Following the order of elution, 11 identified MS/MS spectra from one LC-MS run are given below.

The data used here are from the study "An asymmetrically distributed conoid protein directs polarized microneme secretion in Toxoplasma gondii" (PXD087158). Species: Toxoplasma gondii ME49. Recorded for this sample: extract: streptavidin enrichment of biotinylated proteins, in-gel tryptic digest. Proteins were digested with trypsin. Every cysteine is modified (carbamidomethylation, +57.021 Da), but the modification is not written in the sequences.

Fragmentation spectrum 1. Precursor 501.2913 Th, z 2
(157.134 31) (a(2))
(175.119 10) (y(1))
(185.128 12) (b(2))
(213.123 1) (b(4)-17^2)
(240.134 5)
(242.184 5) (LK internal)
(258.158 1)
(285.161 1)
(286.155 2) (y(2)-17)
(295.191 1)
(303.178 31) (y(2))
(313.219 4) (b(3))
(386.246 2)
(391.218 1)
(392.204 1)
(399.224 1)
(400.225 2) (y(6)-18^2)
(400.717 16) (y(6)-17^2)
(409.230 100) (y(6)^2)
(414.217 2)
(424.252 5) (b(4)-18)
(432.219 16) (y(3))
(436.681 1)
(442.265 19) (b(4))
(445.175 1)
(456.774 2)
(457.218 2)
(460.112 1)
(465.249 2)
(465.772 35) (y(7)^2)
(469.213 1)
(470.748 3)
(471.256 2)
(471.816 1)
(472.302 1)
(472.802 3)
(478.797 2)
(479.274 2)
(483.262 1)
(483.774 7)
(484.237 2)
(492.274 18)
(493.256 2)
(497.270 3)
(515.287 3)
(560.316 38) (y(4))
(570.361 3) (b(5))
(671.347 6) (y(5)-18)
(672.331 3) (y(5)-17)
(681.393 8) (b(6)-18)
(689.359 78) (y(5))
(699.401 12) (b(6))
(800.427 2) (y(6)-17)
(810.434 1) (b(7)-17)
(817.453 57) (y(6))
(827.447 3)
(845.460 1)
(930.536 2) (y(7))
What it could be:
1. ALKEKEQR, probability 0.99
Matched intensity: 86%
Bonds covered: 7 of 7
Order taken from the database: none

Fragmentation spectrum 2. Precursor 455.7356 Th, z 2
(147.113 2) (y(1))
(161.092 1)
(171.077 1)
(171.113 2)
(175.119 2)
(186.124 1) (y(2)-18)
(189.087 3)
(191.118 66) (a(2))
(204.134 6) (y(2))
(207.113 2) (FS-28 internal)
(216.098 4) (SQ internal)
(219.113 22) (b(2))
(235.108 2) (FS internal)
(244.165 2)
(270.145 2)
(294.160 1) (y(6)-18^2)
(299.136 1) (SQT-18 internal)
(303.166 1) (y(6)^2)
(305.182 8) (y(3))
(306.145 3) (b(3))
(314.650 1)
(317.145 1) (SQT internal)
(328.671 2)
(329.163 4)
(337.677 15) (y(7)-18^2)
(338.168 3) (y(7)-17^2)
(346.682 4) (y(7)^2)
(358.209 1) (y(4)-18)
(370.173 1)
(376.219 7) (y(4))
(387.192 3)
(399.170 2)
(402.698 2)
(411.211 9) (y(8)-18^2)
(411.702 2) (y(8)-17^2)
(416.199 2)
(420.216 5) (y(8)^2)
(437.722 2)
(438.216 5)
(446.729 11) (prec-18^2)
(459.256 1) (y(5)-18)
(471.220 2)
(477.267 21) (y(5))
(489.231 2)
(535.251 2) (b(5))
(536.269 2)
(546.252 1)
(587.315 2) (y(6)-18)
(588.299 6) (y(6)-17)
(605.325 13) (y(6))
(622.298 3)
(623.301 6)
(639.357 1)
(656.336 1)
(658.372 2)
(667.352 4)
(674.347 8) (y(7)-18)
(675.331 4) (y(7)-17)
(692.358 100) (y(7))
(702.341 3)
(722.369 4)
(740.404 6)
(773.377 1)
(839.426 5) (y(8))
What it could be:
1. AFSQTATGK, probability 0.99
Matched intensity: 82%
Bonds covered: 8 of 8
Order taken from the database: none

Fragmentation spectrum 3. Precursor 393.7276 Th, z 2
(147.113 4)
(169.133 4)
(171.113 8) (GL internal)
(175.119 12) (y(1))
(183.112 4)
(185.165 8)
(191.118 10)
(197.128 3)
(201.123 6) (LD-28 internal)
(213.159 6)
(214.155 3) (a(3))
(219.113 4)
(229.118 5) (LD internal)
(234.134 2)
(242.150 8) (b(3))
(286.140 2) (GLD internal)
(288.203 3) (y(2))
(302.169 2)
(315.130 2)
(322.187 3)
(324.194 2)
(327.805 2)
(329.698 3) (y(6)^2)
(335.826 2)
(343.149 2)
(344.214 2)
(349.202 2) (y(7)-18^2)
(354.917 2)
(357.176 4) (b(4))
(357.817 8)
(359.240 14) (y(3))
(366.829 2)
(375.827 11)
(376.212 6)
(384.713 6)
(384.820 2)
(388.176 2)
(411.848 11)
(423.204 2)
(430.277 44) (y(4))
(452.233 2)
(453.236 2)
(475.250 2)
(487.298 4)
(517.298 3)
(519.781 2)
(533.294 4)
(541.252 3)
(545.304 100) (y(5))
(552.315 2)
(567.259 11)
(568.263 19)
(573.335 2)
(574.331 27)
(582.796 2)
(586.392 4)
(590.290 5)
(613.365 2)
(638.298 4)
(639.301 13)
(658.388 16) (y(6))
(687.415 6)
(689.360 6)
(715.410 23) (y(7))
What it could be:
1. AGLDAALR, probability 0.99
Matched intensity: 51%
Bonds covered: 7 of 7
Order taken from the database: none

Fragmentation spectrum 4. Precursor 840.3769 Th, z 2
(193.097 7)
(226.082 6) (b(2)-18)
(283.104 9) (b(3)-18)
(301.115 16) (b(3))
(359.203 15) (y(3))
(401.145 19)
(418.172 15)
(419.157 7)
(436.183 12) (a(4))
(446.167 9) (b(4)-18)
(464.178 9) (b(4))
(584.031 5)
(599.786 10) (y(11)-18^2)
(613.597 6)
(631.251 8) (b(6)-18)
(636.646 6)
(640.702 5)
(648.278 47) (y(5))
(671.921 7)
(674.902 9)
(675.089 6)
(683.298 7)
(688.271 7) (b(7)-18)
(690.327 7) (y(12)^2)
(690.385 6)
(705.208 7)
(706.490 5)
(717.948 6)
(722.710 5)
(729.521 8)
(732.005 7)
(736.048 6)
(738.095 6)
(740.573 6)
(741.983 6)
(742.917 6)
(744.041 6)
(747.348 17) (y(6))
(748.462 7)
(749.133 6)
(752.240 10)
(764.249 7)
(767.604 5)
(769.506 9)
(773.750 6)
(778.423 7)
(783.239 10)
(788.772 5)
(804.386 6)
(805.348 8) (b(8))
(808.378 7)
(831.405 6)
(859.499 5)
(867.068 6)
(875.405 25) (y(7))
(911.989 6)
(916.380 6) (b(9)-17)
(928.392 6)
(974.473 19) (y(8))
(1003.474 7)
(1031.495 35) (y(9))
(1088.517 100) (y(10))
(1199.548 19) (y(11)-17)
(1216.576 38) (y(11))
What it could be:
1. ENGYQGGVQVCESPR, probability 0.99
Matched intensity: 58%
Bonds covered: 9 of 14
Order taken from the database: E1-G3, C11-E12, S13-R15

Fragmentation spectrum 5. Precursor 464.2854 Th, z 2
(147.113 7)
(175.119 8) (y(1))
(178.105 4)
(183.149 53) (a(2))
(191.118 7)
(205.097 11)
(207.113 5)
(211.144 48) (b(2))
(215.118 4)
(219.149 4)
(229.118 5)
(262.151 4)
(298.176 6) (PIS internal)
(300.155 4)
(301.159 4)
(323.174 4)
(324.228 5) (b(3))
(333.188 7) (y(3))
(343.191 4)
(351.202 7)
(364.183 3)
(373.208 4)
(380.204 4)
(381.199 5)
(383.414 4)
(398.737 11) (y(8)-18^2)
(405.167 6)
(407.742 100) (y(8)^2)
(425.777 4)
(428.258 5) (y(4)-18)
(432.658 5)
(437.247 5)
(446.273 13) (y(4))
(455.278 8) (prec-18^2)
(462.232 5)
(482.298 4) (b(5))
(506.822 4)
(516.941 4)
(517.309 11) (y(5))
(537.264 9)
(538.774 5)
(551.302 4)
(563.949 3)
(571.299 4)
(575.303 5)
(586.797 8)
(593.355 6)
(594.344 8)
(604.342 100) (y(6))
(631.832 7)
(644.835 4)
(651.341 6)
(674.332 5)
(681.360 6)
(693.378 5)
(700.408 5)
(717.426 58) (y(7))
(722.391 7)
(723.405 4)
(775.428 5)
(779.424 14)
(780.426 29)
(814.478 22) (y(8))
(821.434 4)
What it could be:
1. LPISALSAR, probability 0.99
Matched intensity: 62%
Bonds covered: 7 of 8
Order taken from the database: S7-A8

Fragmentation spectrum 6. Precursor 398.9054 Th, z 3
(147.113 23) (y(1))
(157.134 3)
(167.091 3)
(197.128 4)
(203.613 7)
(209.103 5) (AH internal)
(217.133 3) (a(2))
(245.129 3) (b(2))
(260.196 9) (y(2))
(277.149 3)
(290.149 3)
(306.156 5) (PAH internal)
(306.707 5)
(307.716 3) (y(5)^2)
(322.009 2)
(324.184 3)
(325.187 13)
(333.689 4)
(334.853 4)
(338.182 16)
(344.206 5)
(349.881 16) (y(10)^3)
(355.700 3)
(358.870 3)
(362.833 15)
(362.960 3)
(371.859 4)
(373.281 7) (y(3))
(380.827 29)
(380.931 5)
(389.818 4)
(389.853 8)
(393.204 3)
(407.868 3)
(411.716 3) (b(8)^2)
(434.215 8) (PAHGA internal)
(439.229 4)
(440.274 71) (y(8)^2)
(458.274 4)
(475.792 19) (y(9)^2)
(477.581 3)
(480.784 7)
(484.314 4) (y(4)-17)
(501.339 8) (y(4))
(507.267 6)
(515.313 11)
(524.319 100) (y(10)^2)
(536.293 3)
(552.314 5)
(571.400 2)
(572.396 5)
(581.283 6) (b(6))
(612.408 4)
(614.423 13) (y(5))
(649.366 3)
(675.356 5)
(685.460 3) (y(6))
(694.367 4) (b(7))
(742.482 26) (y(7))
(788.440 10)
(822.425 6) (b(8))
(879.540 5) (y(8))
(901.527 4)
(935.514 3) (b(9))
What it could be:
1. FPAHGALQLLK, probability 0.99
Matched intensity: 61%
Bonds covered: 10 of 10
Order taken from the database: none

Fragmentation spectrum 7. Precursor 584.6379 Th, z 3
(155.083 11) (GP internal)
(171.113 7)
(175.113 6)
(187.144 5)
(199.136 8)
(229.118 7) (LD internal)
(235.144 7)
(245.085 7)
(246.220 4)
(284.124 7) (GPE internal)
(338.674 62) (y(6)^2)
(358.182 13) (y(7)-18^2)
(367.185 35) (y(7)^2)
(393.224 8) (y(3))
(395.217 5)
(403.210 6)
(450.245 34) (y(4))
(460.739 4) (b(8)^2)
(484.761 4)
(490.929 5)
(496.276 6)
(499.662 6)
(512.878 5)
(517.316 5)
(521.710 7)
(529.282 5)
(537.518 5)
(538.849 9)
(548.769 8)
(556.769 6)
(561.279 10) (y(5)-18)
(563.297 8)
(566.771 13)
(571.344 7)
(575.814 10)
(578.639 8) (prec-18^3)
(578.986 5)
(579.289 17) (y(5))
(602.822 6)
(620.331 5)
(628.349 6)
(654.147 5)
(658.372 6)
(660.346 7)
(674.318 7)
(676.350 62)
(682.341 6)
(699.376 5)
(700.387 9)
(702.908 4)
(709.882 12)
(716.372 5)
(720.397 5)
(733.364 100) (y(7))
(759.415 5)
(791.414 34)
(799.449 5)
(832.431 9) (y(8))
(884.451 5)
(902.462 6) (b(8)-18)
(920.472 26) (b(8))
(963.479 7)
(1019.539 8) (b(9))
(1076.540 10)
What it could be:
1. GYKTLLDEVGPEGFAR, probability 0.90
Matched intensity: 49%
Bonds covered: 6 of 15
Order taken from the database: G1-E8, F14-R16

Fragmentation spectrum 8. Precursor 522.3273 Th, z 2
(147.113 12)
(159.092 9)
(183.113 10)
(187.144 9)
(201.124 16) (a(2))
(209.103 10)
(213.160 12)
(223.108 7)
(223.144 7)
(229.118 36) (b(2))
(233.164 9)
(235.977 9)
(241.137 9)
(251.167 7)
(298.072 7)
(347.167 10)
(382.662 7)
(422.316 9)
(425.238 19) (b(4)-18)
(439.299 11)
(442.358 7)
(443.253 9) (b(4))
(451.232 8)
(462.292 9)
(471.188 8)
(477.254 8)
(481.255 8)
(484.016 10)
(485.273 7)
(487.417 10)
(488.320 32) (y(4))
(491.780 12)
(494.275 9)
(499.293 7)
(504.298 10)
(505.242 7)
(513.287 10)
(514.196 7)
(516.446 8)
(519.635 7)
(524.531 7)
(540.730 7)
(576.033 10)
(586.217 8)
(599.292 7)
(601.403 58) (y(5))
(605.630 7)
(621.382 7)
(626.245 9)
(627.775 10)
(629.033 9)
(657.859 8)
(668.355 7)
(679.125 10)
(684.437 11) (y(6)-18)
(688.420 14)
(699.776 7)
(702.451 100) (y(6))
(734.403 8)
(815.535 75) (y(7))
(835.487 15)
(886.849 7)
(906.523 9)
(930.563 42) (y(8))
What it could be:
1. IDITLSLIR, probability 0.99
Matched intensity: 46%
Bonds covered: 5 of 8
Order taken from the database: S6-R9

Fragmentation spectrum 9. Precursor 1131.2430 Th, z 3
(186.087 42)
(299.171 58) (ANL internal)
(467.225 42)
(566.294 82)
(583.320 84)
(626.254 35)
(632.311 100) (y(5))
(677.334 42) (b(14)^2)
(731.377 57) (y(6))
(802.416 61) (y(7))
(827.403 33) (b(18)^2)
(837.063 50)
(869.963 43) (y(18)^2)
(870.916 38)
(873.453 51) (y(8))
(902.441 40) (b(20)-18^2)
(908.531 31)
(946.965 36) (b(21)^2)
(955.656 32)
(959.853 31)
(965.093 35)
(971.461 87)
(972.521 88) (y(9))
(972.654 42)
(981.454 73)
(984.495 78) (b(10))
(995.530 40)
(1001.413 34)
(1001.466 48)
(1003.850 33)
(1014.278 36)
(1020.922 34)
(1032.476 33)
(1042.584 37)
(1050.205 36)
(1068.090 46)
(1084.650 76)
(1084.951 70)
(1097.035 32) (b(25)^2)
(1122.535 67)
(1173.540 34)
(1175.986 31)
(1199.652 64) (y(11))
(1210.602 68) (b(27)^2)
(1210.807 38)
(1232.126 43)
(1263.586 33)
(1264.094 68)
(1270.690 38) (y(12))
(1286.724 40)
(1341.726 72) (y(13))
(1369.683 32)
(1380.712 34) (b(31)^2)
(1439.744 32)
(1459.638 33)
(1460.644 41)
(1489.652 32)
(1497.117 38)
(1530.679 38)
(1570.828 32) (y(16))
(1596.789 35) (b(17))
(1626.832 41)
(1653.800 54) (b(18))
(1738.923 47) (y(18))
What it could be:
1. ATTRPSAAPMPSNAATAGPAASAAANLVAAVSQQNR, probability 0.90
Matched intensity: 38%
Bonds covered: 14 of 35
Order taken from the database: A1-M10, P11-A14, A15-A17, P19-A20, S22-A23, N26-L27, S32-R36

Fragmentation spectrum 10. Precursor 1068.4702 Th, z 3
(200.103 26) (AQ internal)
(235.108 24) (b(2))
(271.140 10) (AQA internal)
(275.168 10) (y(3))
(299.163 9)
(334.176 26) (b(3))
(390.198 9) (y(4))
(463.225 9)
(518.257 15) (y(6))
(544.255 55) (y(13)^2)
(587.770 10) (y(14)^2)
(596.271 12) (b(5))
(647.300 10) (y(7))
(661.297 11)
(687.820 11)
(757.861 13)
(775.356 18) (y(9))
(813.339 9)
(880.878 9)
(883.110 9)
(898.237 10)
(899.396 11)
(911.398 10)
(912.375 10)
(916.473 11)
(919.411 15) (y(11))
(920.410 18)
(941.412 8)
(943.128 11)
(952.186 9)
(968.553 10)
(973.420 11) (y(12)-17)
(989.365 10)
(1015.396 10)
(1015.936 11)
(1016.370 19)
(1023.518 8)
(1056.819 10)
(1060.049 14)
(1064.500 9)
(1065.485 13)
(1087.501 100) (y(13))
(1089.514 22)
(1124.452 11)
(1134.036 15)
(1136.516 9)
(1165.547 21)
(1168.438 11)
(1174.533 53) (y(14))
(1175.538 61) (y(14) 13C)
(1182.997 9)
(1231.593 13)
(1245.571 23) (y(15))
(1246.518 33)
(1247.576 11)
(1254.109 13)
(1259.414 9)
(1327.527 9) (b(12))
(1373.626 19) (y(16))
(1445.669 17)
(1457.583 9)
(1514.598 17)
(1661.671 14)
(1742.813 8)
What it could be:
1. SFVFDEGEETDAEGFVAQASPAGSGAEGADGAK, probability 0.90
Matched intensity: 49%
Bonds covered: 14 of 32
Order taken from the database: S1-F2, F4-D5, E6-A12, E13-A17, P21-A22, G23-S24, G25-A26, G28-A29, G31-K33

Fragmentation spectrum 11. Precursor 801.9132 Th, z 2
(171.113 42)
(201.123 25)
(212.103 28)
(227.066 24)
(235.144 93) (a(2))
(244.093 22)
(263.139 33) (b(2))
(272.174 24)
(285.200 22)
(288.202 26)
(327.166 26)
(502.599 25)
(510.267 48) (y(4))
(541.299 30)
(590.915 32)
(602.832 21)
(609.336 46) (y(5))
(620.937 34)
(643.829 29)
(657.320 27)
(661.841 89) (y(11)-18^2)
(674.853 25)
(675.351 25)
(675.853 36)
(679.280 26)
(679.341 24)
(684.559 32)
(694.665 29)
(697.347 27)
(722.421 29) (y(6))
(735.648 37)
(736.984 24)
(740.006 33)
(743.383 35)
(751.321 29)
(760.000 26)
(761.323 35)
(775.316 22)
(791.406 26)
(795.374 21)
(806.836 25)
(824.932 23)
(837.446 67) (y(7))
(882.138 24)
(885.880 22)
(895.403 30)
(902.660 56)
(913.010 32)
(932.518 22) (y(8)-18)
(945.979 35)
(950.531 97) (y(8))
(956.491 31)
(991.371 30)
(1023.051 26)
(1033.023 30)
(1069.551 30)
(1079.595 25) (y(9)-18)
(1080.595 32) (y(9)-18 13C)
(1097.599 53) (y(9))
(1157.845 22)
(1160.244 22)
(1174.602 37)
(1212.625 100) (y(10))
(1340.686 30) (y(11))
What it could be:
1. YVQDFLDIVSTFR, probability 0.99
Matched intensity: 35%
Bonds covered: 8 of 12
Order taken from the database: Y1-V2, S10-R13